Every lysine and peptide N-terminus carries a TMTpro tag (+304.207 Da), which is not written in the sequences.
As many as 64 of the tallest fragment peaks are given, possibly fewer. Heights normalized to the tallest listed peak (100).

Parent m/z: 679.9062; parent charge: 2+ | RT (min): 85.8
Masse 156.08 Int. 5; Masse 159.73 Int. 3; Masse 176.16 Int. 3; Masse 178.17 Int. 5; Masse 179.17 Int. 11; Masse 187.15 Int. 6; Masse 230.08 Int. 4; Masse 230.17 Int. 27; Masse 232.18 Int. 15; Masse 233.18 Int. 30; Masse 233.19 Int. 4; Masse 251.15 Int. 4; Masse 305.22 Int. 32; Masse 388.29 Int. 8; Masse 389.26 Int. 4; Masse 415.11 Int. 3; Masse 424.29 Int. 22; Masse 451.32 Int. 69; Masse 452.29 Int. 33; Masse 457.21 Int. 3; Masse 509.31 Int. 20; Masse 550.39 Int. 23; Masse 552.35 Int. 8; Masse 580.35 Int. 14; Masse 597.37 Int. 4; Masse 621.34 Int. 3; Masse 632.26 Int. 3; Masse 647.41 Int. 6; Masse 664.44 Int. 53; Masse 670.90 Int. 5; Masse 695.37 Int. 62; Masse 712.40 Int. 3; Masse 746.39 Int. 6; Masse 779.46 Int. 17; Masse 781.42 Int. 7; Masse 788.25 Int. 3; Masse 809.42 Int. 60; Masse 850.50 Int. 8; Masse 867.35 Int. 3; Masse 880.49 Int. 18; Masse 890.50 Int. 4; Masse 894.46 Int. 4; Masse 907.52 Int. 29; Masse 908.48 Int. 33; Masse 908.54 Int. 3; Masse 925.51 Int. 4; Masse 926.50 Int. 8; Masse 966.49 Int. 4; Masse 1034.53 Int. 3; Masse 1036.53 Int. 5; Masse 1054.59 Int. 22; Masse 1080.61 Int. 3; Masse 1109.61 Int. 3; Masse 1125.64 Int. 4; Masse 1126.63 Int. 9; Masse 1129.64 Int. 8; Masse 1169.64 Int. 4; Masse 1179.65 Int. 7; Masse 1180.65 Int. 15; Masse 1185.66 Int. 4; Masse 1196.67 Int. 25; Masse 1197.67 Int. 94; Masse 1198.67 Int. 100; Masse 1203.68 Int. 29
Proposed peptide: FGADNVK
Confidence: 99%
Also possible: n/a
Formula: C49[13C]14H101N11[15N]4O17; Calculated mass: 1357.7851 Da; Precursor mass error: +9.4 ppm; Protein match: Dedicator of cytokinesis protein 10 (Dock10, Q8BZN6); Protein's organism: Mus musculus; Precursor neutral mass: 1357.798 Da; Order not shown by the fragments: none
Explained peaks: 451.32 is y(1), 550.39 is y(2), 664.44 is y(3), 779.46 is y(4), 850.50 is y(5), 907.52 is y(6), 452.29 is b(1), 509.31 is b(2), 580.35 is b(3), 695.37 is b(4), 809.42 is b(5), 908.48 is b(6), 647.41 is y(3)-NH3, 890.50 is y(6)-NH3, 424.29 is a(1), 552.35 is a(3), 781.42 is a(5), 880.49 is a(6), 670.90 is precursor-H2O++, 230.08 is internal DN, 305.22 is cleaved tag

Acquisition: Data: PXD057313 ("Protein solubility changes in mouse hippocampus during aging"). The sample was sourced from Mus musculus. Sample details: run type: fraction series; material: hippocampus; fraction: 1. The proteins underwent trypsin digestion. The fragmentation method was HCD, and the measurements were made on Orbitrap Exploris 480.